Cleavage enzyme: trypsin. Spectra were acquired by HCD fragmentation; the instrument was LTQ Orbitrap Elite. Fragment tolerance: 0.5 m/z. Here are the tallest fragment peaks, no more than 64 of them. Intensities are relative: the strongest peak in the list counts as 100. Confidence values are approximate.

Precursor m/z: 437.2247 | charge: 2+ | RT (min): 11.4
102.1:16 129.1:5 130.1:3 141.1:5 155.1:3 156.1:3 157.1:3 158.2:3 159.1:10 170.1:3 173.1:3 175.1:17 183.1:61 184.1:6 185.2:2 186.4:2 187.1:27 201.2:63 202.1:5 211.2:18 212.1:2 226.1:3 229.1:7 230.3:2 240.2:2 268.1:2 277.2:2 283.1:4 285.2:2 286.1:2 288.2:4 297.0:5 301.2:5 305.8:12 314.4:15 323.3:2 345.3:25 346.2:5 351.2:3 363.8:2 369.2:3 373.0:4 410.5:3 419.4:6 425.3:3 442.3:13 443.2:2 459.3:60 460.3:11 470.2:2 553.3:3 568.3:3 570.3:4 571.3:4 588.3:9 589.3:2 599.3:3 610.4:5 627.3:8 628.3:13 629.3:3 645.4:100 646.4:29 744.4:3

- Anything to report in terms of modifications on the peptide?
  No modification to report.

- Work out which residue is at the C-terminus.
  R, that is, arginine.

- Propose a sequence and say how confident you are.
  EVGENGLR
Chance of being right: 99%

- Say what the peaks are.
  175.1 [y1]; 288.2 [y2]; 345.3 [y3]; 459.3 [y4]; 588.3 [y5]; 645.4 [y6]; 744.4 [y7]; 229.1 [b2]; 442.3 [y4-NH3]; 570.3 [y5-H2O]; 627.3 [y6-H2O]; 628.3 [y6-NH3]; 314.4 [y6-H2O 2+]; 211.2 [b2-H2O]; 268.1 [b3-H2O]; 568.3 [b6-H2O]; 102.1 [a1]; 201.2 [a2]; 443.2 [y4-NH3 iso1]; 460.3 [y4 iso1]; 589.3 [y5 iso1]; 629.3 [y6-NH3 iso1]; 646.4 [y6 iso1]

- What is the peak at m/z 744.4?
  m/z 744.4 corresponds to y7, i.e. the last 7 residues (VGENGLR), charge 1+.

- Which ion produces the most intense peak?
  m/z 645.4 = y6; the last 6 residues (GENGLR), charge 1+.